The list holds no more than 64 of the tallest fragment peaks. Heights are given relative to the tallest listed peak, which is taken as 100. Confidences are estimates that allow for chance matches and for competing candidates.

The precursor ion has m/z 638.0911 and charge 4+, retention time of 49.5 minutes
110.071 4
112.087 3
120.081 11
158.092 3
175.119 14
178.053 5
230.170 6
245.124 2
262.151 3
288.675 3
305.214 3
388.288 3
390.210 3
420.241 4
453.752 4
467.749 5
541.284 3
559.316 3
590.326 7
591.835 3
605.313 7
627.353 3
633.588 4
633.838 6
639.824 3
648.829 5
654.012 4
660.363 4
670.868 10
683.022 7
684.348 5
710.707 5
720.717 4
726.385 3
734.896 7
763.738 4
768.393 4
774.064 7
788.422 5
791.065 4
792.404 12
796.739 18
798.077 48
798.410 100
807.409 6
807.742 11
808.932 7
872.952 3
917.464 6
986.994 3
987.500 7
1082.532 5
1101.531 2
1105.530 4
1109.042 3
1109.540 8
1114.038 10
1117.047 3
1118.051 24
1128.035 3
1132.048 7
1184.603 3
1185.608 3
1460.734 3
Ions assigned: 175.12 [y1 +R]; 262.15 [y2 +S]; 390.21 [y3 +Q]; 590.33 [y5 +SL]; 591.84 [y7^2 +C[Carbamidomethyl]K[TMTpro]]; 627.35 [y8^2 +A]; 670.87 [y9^2 +S]; 734.90 [y10^2 +Q]; 872.95 [y12^2 +EF]; 987.50 [y14^2 +TQ]; 710.71 [y15^3 +R]; 420.24 [b1 +[TMTpro]-D]; 288.68 [b2^2 +R]; 467.75 [b5^2 +TQE]; 541.28 [b6^2 +F]; 605.31 [b7^2 +Q]; 648.83 [b8^2 +S]; 684.35 [b9^2 +A]; 654.01 [b11^3 +C[Carbamidomethyl]K[TMTpro]]; 683.02 [b12^3 +S]; 720.72 [b13^3 +L]; 158.09 [y1-NH3]; 245.12 [y2-NH3]; 726.39 [y10-NH3^2]; 559.32 [b2-NH3]; 660.36 [b3-NH3]; 788.42 [b4-NH3]; 917.46 [b5-NH3]; 639.82 [b8-H2O^2]; 633.59 [parent-H2O^4]; 633.84 [parent-NH3^4]; 112.09 [imm. R-NH3]; 120.08 [imm. F]; 305.21 [tag ion]
Candidate sequences: {"[TMTpro]-DRTQEFQSAC[Carbamidomethyl]K[TMTpro]SLQSR": "very high, 99%"}
Chemical formula: C94[13C]14H179N29[15N]4O35S
Monoisotopic mass: 2548.3313 Da
Intensity explained: 34%
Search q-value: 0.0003
Neutral mass: 2548.335 Da
Order not shown by the fragments: T3-Q4, C10-K11

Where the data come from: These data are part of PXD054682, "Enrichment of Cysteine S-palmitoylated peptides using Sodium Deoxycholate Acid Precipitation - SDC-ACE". The study covers Acyrthosiphon pisum and Mus musculus. Recorded for this sample: material: tissue membrane protein fraction (pooled TMT mix of six tissues); tmt channels: kidney, heart, brain, liver, brown adipose tissue, white adipose tissue (2 replicates each), tissue mixture; extract: SDC-ACE enriched de-palmitoylated peptides; method: TMTpro labelling, high pH RP fractionation, Orbitrap Exploris 480, HCD; fraction: high pH fraction 05. Proteins were proteolysed with trypsin. Acquired with HCD fragmentation.